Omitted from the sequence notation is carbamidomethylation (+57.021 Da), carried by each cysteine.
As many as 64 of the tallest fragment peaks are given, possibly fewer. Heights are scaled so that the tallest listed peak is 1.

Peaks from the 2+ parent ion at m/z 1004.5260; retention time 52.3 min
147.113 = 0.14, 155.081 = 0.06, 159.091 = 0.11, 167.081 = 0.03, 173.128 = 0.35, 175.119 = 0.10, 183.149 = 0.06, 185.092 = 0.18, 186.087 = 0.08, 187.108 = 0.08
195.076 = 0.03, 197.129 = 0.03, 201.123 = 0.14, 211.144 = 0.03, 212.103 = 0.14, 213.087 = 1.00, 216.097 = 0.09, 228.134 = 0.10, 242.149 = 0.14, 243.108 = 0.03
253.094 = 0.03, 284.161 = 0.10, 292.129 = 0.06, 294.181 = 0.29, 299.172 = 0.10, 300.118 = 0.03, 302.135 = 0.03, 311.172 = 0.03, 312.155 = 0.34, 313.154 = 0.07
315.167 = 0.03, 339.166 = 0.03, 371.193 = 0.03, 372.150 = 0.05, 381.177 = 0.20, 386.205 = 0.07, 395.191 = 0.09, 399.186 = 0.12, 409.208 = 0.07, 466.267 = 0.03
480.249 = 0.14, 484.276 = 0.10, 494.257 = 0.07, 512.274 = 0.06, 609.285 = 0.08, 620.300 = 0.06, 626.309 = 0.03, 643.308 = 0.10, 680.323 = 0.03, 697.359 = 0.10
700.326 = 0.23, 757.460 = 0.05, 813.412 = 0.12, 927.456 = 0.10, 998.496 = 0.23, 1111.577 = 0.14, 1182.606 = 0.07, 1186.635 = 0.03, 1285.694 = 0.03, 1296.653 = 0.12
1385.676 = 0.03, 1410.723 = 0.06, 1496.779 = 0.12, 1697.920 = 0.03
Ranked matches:
1) TVPDVSLNALANLGYADFK: 50%
2) TVPDVSLNAIANLGYADFK: 50%
These differ only by I and L, which have the same mass.
Ions assigned, taking the likeliest candidate:
- y1, 147.113
- a2, 173.128
- b2, 201.123
- GYA internal, 292.129
- y2, 294.181
- LNA internal, 299.172
- DVS internal, 302.135
- VPD internal, 312.155
- SLN internal, 315.167
- SLNA internal, 386.205
- b4-H2O, 395.191
- PDVS internal, 399.186
- y3, 409.208
- y4, 480.249
- a5, 484.276
- b5-H2O, 494.257
- b5, 512.274
- PDVSLN internal, 626.309
- y5, 643.308
- y6, 700.326
- y7, 813.412
- y8, 927.456
- y9, 998.496
- y10, 1111.577
- y11, 1182.606
- y12, 1296.653
- y14, 1496.779

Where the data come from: The sample: organism: bioreactor microbial community (Methylocystis, Pseudoxanthomonas, Meiothermus); treatment: methane with selenate as electron acceptor. The protease here was trypsin. The spectra come from Q Exactive Plus, and fragmentation was by HCD.